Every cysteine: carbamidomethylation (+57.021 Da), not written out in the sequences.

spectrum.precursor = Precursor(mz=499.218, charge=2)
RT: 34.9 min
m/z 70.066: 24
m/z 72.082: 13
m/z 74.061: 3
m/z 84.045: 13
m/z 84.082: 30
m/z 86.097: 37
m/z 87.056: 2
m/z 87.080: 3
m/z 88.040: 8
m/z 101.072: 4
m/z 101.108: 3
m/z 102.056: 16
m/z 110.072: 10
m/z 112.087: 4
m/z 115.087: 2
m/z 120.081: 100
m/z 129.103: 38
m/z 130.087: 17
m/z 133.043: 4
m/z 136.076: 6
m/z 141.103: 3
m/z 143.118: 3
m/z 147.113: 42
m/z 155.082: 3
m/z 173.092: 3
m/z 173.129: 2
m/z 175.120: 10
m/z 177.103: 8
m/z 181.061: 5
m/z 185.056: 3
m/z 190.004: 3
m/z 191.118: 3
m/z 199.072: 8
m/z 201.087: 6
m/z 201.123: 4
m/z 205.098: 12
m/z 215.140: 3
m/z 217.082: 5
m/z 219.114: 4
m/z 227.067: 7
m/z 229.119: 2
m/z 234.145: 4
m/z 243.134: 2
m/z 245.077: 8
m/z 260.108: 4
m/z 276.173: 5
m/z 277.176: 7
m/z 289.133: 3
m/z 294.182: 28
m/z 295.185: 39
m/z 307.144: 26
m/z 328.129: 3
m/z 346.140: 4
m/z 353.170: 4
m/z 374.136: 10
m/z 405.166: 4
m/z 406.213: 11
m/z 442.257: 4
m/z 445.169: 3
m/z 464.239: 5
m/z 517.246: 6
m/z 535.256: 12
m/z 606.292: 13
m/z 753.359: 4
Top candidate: EDFAEVCK, 99%
PTMs: only the fixed ones | Monoisotopic mass: 996.4222 Da | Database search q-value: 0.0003 | Protein's organism: Homo sapiens | Order not shown by the fragments: E1-D2
Fragment annotation: 72.082 imm(V) | 84.045 imm(E-H2O) | 84.082 imm(K-NH3) | 88.040 imm(D) | 101.108 imm(K) | 102.056 a1 | 120.081 imm(F) | 129.103 y1-H2O | 130.087 y1-NH3 | 133.043 imm(C(cam)) | 147.113 y1 | 173.092 int AE-CO | 191.118 int FA-CO | 201.087 int AE | 201.123 int EV-CO | 217.082 a2 | 219.114 int FA | 227.067 b2-H2O | 229.119 int EV | 245.077 b2 | 260.108 int VC | 289.133 y2-H2O | 307.144 y2 | 374.136 b3-H2O | 406.213 y3 | 445.169 b4-H2O | 517.246 y4-H2O | 535.256 y4 | 606.292 y5 | 753.359 y6

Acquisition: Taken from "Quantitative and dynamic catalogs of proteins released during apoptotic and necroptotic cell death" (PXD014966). This sample is of Homo sapiens origin. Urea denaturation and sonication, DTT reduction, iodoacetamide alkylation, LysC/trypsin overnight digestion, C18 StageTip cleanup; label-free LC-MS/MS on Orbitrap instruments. The sample: time: 7 h; method: label-free. Digestion enzyme: trypsin. The peptide ions were fragmented by HCD.